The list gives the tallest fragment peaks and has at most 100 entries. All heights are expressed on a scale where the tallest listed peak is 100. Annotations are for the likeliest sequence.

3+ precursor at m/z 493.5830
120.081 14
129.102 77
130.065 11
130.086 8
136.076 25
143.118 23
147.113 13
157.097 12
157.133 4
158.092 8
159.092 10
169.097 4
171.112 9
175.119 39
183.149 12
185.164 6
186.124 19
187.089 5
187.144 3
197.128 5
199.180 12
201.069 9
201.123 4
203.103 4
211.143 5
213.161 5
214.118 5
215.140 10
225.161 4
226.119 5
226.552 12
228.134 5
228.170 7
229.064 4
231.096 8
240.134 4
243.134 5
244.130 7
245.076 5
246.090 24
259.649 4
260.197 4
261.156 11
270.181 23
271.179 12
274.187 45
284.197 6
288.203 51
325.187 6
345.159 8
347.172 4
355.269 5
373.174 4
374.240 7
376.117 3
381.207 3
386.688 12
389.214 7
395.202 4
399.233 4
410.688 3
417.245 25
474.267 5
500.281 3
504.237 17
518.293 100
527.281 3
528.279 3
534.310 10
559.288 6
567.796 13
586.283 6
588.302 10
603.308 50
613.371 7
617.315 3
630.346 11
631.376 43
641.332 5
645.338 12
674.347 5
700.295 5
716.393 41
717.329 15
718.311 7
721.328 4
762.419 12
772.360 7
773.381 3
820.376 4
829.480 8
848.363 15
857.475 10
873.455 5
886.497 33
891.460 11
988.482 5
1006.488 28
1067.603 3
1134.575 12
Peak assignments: 175.119 y1, 288.203 y2, 417.245 y3, 518.293 y4, 259.649 y4^2, 631.376 y5, 762.419 y6, 891.460 y7, 1006.488 y8, 1134.575 y9, 567.796 y9^2, 674.347 y11^2, 246.090 b2, 345.159 b3, 717.329 b6, 848.363 b7, 158.092 y1-NH3, 271.179 y2-NH3, 399.233 y3-H2O, 500.281 y4-H2O, 613.371 y5-H2O, 873.455 y7-H2O, 988.482 y8-H2O, 229.064 b2-NH3, 700.295 b6-NH3, 373.174 int(KDE), 376.117 int(DEM)
Call: MNVKDEMLTELR
Estimated probability: 99%
Modifications: none
Chemical formula: C61H107N17O21S2
Mass error: +0.2 ppm
Cleavages seen: 11 of 11
Residues whose order the peaks leave open: none
Looks chimeric with: VGLLVDDVR, 2+, precursor 493.29. Ions: 157.097 b2, 270.181 b3, 274.187 y2, 389.214 y3, 504.237 y4, 603.308 y5, 716.393 y6, 829.480 y7, 886.497 y8

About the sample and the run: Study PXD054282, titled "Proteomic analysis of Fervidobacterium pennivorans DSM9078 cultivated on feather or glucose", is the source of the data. This sample is of Fervidobacterium pennivorans DSM 9078 origin. Sample details: strain: DSM 9078; genome: CP003260. Digestion of the proteins employed trypsin. Recorded on Orbitrap Exploris 480.